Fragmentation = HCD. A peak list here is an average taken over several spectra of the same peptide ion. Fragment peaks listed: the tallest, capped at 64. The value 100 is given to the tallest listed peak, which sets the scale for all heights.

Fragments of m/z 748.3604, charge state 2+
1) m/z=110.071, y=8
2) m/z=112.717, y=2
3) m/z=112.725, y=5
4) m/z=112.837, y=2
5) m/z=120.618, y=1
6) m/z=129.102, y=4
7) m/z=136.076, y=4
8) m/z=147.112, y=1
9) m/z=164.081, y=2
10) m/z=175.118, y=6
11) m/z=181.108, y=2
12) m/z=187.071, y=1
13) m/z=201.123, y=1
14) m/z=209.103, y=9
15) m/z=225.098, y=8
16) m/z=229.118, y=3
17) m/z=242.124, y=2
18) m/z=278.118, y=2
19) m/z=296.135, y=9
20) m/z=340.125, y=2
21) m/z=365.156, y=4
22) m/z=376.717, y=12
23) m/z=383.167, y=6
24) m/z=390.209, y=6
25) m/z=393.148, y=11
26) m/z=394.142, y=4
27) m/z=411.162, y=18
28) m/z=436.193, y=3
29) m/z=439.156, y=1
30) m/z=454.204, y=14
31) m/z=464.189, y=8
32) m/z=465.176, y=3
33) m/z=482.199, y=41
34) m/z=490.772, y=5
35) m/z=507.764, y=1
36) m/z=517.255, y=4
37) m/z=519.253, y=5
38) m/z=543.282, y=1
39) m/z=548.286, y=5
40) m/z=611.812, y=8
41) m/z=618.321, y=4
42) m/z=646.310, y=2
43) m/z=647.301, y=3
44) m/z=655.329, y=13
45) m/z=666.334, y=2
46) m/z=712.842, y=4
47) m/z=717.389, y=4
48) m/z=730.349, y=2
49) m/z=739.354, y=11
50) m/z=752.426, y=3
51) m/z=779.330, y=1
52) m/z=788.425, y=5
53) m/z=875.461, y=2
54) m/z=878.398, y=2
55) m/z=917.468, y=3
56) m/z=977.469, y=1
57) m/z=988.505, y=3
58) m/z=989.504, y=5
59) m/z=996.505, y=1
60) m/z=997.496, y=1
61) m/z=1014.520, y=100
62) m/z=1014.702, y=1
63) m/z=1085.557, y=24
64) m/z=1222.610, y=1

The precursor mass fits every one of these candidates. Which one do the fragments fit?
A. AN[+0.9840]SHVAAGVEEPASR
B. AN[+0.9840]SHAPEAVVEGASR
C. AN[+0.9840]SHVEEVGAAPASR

Answer: B
b and y ions that find a matching peak: 9 for A, 21 for B and 9 for C.

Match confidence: confident, 99%
Peak identities: 175.118 is y1, 390.209 is y4, 519.253 is y5, 618.321 is y6, 717.389 is y7, 788.425 is y8, 917.468 is y9, 1014.520 is y10, 507.764 is y10 2+, 1085.557 is y11, 543.282 is y11 2+, 1222.610 is y12, 611.812 is y12 2+, 655.329 is y13 2+, 712.842 is y14 2+, 187.071 is b2, 411.162 is b4, 482.199 is b5, 779.330 is b8, 878.398 is b9, 977.469 is b10, 996.505 is y10-H2O, 997.496 is y10-NH3, 393.148 is b4-H2O, 464.189 is b5-H2O, 465.176 is b5-NH3, 383.167 is a4, 454.204 is a5, 739.354 is p-H2O 2+, 181.108 is HA-CO internal, 201.123 is VE-CO internal, 209.103 is HA internal, 225.098 is SH internal, 229.118 is VE internal, 296.135 is SHA internal, 340.125 is N[+0.9840]SH internal, 110.071 is imm. H